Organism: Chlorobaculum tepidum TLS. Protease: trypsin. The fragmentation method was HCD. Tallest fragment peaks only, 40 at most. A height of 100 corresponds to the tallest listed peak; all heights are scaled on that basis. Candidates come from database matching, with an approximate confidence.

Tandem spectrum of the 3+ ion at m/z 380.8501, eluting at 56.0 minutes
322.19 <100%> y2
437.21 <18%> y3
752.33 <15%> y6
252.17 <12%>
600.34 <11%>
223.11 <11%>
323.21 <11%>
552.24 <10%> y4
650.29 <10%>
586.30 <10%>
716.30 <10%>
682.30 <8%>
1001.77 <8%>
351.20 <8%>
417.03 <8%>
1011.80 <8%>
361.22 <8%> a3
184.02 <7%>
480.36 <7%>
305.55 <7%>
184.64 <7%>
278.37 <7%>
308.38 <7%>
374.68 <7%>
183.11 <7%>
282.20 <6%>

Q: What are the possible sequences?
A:
1. M(ox)LKAEDDFR - 0.99

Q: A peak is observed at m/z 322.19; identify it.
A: Peak m/z 322.19 -> y2: the last 2 residues (FR), charge 1+.

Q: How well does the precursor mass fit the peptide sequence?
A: The computed m/z is 380.8500; the error is therefore +0.3 ppm.